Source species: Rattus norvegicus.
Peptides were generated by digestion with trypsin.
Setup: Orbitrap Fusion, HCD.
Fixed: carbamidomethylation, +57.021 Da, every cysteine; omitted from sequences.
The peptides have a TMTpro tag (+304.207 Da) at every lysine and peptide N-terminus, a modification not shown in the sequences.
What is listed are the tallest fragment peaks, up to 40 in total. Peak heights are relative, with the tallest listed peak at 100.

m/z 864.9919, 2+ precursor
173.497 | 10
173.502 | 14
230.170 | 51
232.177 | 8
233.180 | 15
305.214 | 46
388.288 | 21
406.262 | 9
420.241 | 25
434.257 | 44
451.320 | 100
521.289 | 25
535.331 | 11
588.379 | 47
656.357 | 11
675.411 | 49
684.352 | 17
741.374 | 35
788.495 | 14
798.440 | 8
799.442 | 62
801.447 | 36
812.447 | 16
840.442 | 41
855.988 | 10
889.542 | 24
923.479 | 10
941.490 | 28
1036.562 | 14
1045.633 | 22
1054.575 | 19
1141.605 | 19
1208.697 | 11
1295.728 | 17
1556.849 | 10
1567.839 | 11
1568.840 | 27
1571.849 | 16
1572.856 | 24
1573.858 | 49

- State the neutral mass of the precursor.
  The expression (m/z − 1.00728) × 2 evaluates to 1727.969 Da.

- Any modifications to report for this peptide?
  Negative.

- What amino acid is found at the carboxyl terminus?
  Residue: lysine (K).

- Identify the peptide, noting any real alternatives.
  {"ESYGVTLSHK": "99%"}

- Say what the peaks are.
  451.320,y1
588.379,y2
675.411,y3
788.495,y4
889.542,y5
1045.633,y7
1208.697,y8
1295.728,y9
434.257,b1
521.289,b2
684.352,b3
741.374,b4
840.442,b5
941.490,b6
1054.575,b7
1141.605,b8
923.479,b6-H2O
1036.562,b7-H2O
406.262,a1
656.357,a3
812.447,a5
855.988,precursor-H2O++
305.214,cleaved tag

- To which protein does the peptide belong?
  OCIA domain-containing protein 1 (Ociad1, Q5XIG4), residues 210 to 219.

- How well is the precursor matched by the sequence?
  Expected m/z 864.9924; deviation -0.6 ppm.